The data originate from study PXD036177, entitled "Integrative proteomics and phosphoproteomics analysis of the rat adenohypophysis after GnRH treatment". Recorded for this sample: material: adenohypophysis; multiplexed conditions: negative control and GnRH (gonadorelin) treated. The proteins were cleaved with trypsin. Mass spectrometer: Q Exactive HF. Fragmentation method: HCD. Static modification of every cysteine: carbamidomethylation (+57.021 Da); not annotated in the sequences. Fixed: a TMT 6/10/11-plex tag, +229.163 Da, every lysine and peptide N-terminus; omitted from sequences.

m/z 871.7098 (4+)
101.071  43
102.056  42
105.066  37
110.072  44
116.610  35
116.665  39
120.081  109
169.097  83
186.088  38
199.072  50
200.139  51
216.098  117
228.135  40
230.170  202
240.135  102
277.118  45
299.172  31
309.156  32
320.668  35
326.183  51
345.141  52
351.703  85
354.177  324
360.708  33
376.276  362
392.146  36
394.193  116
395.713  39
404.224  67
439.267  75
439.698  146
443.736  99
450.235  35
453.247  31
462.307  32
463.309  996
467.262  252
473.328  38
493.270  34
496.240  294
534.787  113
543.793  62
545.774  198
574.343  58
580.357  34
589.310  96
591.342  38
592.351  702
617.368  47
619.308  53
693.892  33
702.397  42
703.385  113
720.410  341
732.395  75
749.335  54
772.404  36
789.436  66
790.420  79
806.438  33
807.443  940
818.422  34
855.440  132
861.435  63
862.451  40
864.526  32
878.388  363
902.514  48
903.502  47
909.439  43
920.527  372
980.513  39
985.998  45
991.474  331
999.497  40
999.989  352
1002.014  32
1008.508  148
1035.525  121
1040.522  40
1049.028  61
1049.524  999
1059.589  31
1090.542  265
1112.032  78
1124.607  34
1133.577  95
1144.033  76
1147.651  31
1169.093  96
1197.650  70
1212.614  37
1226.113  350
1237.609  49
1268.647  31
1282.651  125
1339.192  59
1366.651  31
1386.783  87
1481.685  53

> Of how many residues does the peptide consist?
Residues: 25.

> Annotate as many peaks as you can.
* 376.276 = y1
* 463.309 = y2
* 592.351 = y3
* 720.410 = y4
* 360.708 = y4++
* 807.443 = y5
* 404.224 = y5++
* 920.527 = y6
* 1147.651 = y8
* 1386.783 = y11
* 693.892 = y11++
* 1059.589 = y15++
* 1197.650 = y17++
* 589.310 = b4
* 878.388 = b6
* 991.474 = b7
* 1090.542 = b8
* 1237.609 = b9
* 1366.651 = b10
* 1481.685 = b11
* 999.989 = b13++
* 1049.524 = b14++
* 1133.577 = b16++
* 1169.093 = b17++
* 1226.113 = b18++
* 1282.651 = b19++
* 1339.192 = b20++
* 574.343 = y3-H2O
* 702.397 = y4-H2O
* 703.385 = y4-NH3
* 351.703 = y4-H2O++
* 789.436 = y5-H2O
* 790.420 = y5-NH3
* 395.713 = y5-NH3++
* 902.514 = y6-H2O
* 903.502 = y6-NH3
* 1040.522 = b14-H2O++
* 169.097 = internal-PA
* 186.088 = internal-AN
* 200.139 = internal-NI-CO
* 216.098 = internal-NT
* 228.135 = internal-NI
* 240.135 = internal-PAA
* 277.118 = internal-FE
* 299.172 = internal-ANI
* 345.141 = internal-SQE
* 354.177 = internal-PAAN
* 392.146 = internal-FED
* 467.262 = internal-PAANI
* 617.368 = internal-CKV
* 732.395 = internal-DCKV
* 101.071 = imm(Q)
* 102.056 = imm(E)
* 120.081 = imm(F)
* 230.170 = cleaved tag

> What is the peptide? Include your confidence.
  GSNTCELVFEDCKVPAANILSQESK (prob. 0.99)

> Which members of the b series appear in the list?
b4, b6, b7, b8, b9, b10, b11, b13, b14, b16, b17, b18, b19 and b20.

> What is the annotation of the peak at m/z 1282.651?
The annotation at m/z 1282.651 is b19++, which stands for the first 19 residues (GSNTCELVFEDCKVPAANI), charge 2+.

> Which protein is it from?
Isovaleryl-CoA dehydrogenase, mitochondrial (Ivd, P12007), residues 248 to 272.

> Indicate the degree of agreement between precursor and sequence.
Theoretical m/z = 871.7071, thus error = +3.1 ppm.